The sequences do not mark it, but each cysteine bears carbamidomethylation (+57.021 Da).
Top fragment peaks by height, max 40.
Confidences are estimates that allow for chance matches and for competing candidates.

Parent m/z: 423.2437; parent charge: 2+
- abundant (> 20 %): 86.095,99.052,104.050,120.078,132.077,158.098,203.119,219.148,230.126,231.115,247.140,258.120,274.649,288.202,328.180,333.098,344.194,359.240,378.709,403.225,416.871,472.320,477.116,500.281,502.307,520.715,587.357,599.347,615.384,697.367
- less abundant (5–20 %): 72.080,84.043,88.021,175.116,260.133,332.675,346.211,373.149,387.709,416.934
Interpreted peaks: 72.080 imm V; 86.095 imm L/I; 120.078 imm F; 175.116 y1; 219.148 a2; 247.140 b2; 288.202 y2; 346.211 b3; 403.225 y3; 500.281 y4; 599.347 y5
Sequence: FVVPDIR [90%]
Modifications: none | Elemental formula: C40H64N10O10 | Explained intensity: 32% | Bonds covered: 5 of 6 | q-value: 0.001 | Source protein: Pentatricopeptide repeat-containing protein (L484_026026, W9RFU4) | Order not fixed by the main ion series: F1-V2

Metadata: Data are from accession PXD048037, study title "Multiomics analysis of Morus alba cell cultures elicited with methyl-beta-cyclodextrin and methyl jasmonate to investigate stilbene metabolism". Organism(s): Morus alba. Enzymatic digestion was performed using trypsin. Fragmentation: CID; instrument: 6550 iFunnel Q-TOF LC/MS.